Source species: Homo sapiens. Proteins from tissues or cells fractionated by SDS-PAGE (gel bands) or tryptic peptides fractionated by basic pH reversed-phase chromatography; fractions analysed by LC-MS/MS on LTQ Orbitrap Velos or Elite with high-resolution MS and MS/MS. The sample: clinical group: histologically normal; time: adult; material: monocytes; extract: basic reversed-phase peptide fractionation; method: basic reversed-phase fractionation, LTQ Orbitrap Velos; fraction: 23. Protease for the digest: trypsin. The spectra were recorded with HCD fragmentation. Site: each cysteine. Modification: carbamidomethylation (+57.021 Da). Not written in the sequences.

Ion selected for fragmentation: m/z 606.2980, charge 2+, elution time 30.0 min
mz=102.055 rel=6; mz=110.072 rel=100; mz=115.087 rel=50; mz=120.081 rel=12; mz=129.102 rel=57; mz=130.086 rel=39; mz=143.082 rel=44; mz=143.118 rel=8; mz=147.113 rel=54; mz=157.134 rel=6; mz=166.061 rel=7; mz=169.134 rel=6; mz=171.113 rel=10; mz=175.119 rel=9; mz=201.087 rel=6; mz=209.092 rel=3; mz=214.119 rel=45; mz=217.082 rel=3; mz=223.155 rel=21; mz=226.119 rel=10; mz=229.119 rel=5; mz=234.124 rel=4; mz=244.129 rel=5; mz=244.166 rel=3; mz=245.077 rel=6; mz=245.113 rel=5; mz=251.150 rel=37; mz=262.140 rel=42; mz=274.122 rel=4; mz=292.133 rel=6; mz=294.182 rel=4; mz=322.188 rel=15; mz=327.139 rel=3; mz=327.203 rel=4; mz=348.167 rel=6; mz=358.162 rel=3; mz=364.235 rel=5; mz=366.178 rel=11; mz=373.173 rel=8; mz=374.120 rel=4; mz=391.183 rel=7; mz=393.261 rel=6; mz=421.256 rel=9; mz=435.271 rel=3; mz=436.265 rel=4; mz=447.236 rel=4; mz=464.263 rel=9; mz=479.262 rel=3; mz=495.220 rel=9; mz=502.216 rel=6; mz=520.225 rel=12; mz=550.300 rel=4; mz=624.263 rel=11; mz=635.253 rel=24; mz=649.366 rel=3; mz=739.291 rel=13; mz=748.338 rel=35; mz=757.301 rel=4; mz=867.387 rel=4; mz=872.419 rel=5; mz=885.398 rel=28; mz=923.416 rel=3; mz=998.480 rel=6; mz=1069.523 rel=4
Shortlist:
  (+43.01)-VALHLDEEDK (99%)
Formula: C51H82N14O20
Mass error: -1.3 ppm
Bond coverage: 9 of 9
Protein match: Kynureninase (KYNU, Q16719)
Taxon: Homo sapiens
Stretches of unproven order: none
Annotated peaks:
mz,ion
110.072,Imm-H
129.102,y1-H2O+
147.113,y1+
115.087,a1+
214.119,b2+
143.082,b1+
262.140,y2+
130.086,y1-NH3+
251.150,int LH
748.338,y6+
885.398,y7+
635.253,y5+
223.155,int LH-CO
322.188,int ALH
520.225,y4+
366.178,int HLD
464.263,b4+
495.220,int HLDE
373.173,y3-H2O+
391.183,y3+
102.055,Imm-E
502.216,y4-H2O+
245.077,int DE
998.480,y8+
244.129,y2-H2O+
364.235,int LHL
245.113,y2-NH3+
229.119,int LD
867.387,y7-H2O+
436.265,a4+
374.120,int DEE
327.203,b3+
1069.523,y9+
479.262,int LHLD
358.162,int LDE
217.082,int DE-CO
435.271,int ALHL